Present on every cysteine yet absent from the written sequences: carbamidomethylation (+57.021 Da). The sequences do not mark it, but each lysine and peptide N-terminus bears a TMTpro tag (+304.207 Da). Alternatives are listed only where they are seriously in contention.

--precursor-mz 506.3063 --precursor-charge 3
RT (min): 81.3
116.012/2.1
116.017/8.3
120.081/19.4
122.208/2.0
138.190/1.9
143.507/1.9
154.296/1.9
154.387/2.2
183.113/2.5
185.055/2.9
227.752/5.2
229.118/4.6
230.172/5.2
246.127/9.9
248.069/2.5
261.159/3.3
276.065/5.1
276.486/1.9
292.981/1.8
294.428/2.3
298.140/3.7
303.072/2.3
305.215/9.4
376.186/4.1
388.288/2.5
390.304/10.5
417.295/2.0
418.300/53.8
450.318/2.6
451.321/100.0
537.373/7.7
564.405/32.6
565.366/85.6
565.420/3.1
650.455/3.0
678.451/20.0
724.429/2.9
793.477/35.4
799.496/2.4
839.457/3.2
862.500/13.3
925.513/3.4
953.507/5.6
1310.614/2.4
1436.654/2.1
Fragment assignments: 451.321 y1 +K; 564.405 y2 +L; 724.429 y3 +C; 839.457 y4 +D; 418.300 b1 +L; 565.366 b2 +F; 678.451 b3 +L; 793.477 b4 +D; 953.507 b5 +C; 390.304 a1; 537.373 a2; 650.455 a3; 925.513 a5; 229.118 LD internal; 248.069 DC-28 internal; 261.159 FL internal; 276.065 DC internal; 376.186 FLD internal; 120.081 immonium F; 305.215 tag ion
Proposed peptides:
* LFLDCLK: 0.99
PTMs: only the fixed ones
Theoretical neutral mass: 1515.8980 Da
Error: -0.6 ppm
Protein: Protein zer-1 homolog (ZER1, Q7Z7L7)
Protein's organism: Homo sapiens
Order not shown by the fragments: none

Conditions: Sampled organism(s): Homo sapiens. Recorded for this sample: material: cells. The peptides result from digestion with trypsin. Fragmentation technique: HCD.